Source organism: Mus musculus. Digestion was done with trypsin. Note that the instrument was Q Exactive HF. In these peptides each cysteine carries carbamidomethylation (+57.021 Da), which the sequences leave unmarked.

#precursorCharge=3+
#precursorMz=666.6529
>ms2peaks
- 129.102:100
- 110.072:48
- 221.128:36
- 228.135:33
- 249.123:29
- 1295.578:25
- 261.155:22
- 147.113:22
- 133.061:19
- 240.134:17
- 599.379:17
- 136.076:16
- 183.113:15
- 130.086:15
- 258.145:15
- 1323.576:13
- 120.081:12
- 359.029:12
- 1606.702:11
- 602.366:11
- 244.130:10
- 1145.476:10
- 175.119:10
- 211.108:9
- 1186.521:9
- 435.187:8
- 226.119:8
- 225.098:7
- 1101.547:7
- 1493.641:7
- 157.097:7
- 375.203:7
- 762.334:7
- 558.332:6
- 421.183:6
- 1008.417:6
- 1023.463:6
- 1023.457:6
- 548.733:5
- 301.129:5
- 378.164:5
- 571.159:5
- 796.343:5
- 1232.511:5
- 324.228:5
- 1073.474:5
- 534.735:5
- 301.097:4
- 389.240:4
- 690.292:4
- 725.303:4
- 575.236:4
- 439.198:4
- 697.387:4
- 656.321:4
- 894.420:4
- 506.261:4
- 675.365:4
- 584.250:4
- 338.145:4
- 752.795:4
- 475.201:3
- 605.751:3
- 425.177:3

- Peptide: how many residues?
  It contains 17 residues.

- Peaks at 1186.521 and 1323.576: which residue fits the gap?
  Measured gap 137.055 versus residue mass 137.059: a match to histidine (H).

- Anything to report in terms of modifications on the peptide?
  No reportable modification.

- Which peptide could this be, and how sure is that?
  LNFSHGTHEYHAETIKN 99%

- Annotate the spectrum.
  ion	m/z
y1	133.061
y2	261.155
y6	675.365
b2	228.135
b3	375.203
b6	656.321
b8	894.420
b9	1023.463
b10	1186.521
b11	1323.576
b13++	762.334
y2-NH3	244.130
b2-NH3	211.108
b8-NH3++	439.198
b14-H2O	1606.702
int(HAE)	338.145
int(GTHE)	425.177
imm(H)	110.072
imm(F)	120.081
imm(Y)	136.076

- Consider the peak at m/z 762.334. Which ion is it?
  At m/z 762.334: b13++, corresponding to the first 13 residues (LNFSHGTHEYHAE), charge 2+.